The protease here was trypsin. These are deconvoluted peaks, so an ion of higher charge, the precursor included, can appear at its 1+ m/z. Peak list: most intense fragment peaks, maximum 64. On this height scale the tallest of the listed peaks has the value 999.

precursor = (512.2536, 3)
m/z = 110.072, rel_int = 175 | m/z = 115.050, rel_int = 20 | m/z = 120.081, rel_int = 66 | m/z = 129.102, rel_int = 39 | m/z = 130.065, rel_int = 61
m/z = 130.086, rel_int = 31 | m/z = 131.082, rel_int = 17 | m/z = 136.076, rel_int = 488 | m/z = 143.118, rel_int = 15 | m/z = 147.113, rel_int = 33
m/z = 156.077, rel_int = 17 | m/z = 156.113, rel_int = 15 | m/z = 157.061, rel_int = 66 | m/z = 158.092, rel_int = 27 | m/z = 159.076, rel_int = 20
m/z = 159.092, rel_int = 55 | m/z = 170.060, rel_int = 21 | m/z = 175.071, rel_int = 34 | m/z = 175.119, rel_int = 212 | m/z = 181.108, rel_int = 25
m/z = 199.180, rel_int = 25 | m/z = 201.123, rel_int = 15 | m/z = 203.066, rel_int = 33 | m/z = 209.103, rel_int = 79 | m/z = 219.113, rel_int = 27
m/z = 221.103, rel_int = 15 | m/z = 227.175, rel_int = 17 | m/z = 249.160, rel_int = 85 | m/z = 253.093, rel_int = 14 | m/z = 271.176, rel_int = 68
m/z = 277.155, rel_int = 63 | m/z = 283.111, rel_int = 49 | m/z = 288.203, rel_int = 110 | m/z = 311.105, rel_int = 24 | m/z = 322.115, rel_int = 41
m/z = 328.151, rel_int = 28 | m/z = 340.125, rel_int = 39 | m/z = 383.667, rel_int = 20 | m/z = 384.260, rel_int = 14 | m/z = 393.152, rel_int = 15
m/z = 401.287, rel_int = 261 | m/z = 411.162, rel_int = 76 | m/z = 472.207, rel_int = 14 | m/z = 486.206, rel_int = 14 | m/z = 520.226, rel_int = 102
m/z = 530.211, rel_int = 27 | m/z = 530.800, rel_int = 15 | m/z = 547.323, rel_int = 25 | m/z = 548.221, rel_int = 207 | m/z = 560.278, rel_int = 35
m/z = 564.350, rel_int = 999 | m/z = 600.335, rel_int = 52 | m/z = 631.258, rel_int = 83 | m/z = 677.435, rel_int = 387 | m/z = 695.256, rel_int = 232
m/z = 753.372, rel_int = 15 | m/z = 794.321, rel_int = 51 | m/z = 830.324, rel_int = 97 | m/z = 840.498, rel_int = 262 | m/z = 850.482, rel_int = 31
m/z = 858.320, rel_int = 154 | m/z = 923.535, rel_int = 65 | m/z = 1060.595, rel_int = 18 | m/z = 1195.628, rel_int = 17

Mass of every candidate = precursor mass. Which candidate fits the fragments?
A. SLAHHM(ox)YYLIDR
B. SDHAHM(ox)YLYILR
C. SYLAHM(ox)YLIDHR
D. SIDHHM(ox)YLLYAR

Option B, SDHAHM(ox)YLYILR. A count of matched b and y ions gives 2 for A, 14 for B, 1 for C and 2 for D.

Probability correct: 0.99
Annotation:
| m/z | ion |
|---|---|
| 110.072 | imm. H |
| 136.076 | imm. Y |
| 158.092 | y1-NH3 |
| 175.071 | a2 |
| 175.119 | y1 |
| 181.108 | internal HA-CO |
| 199.180 | internal IL-CO |
| 203.066 | b2 |
| 209.103 | internal HA |
| 227.175 | internal IL |
| 249.160 | internal YL-CO |
| 253.093 | internal DH |
| 271.176 | y2-NH3 |
| 277.155 | internal YL |
| 283.111 | internal M(ox)Y-CO |
| 288.203 | y2 |
| 311.105 | internal M(ox)Y |
| 322.115 | b3-H2O |
| 340.125 | b3 |
| 384.260 | y3-NH3 |
| 393.152 | b4-H2O |
| 401.287 | y3 |
| 411.162 | b4 |
| 486.206 | b8(2+) |
| 520.226 | a5 |
| 530.211 | b5-H2O |
| 547.323 | y4-NH3 |
| 548.221 | b5 |
| 564.350 | y4 |
| 631.258 | b6-CH4SO |
| 677.435 | y5 |
| 695.256 | b6 |
| 794.321 | b7-CH4SO |
| 830.324 | a7 |
| 840.498 | y6 |
| 858.320 | b7 |
| 923.535 | y7-CH4SO |
| 1060.595 | y8-CH4SO |
| 1195.628 | y9 |